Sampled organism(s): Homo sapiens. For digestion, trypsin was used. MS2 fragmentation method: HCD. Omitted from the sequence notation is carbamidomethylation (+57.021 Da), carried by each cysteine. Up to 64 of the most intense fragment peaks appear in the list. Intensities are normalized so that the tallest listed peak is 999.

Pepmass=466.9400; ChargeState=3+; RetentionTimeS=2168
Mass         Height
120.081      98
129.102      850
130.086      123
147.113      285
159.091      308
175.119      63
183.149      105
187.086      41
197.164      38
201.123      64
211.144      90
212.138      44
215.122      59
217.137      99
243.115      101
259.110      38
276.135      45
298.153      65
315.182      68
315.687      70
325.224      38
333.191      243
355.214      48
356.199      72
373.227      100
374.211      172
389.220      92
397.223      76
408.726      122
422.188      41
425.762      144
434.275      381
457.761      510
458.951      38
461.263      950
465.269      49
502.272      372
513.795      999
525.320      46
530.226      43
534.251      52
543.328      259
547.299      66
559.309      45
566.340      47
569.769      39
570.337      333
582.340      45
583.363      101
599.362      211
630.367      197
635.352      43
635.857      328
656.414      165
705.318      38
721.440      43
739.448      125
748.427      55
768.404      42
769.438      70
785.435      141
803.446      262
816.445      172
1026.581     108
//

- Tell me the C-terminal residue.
  Arginine [R].

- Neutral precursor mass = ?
  The neutral mass is 1397.798 Da, from (m/z − 1.00728) × 3.

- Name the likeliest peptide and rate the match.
  KMIPIWKQQAR
Confidence: secure, 99%

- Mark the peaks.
  y1 (175.12), y3 (374.21), y4 (502.27), y5 (630.37), y5++ (315.69), y6 (816.45), y6++ (408.73), y7++ (465.27), y8 (1026.58), y8++ (513.80), y9++ (570.34), y10++ (635.86), b3 (373.23), b5 (583.36), b6 (769.44), b2-NH3 (243.12), b3-H2O (355.21), b3-NH3 (356.20), b5-NH3 (566.34), prec-NH3+++ (461.26), int. IP-CO (183.15), int. IP (211.14), int. WK (315.18), int. PIW (397.22), int. PIWK (525.32), imm. W (159.09)

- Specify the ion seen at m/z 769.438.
  At m/z 769.438 the ion is b6, which denotes the first 6 residues (KMIPIW), charge 1+.

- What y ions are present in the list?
  y1, y3, y4, y5, y6, y7, y8, y9 and y10.